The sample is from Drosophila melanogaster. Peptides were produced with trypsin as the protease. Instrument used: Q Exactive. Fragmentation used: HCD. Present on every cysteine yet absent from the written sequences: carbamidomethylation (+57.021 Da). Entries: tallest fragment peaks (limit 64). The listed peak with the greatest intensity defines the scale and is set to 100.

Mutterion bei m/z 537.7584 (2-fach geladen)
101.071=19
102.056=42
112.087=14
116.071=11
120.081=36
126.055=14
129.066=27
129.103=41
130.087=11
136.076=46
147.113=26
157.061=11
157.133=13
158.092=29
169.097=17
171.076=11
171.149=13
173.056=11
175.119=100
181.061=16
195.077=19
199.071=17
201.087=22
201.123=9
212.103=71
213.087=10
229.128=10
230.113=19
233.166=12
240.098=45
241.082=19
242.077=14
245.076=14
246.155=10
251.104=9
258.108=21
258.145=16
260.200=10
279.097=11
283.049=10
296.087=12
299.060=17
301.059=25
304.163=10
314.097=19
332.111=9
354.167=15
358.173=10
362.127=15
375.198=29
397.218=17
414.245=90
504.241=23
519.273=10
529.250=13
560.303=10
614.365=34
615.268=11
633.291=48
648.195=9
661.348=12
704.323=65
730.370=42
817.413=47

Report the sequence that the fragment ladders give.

Precursor m/z 537.7584, charge 2+, neutral mass 1073.502 Da.

Series: y; read from: C-terminus; start: water plus a proton (19.018):
y1 175.119: +156.101 = R
y2 304.163: +129.044 = E
y3 375.198: +71.035 = A
y4 504.241: +129.043 = E
y5 633.291: +129.050 = E
y6 704.323: +71.032 = A
y7 817.413: +113.090 = L/I
From the final y ion to the full peptide (MH+): 257.10 = a gap that may be A + W, or C(+57.02) + P, or E + Q (this step gives no order)

Reading, N- to C-terminus: (257.10 Da)LAEEAER (unresolved stretches are given as masses). Mass does not tell L from I, so L stands for either.

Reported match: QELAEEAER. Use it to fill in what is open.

QE weighs 257.101, for the gap of 257.10.
Total: 1073.499 Da calculated, 1073.502 Da from the precursor.

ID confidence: 99%
Assigned peaks:
y1: 175.119
y6: 704.323
y5: 633.291
y7: 817.413
b2-H2O: 240.098
immonium E: 102.056
y1-NH3: 158.092
y3: 375.198
y4: 504.241
b2: 258.108
a2: 230.113
a1: 101.071
b2-NH3: 241.082
b3-NH3: 354.167
immonium R-NH3: 112.087
precursor-NH3++: 529.250
y5-H2O: 615.268
y3-NH3: 358.173
y2: 304.163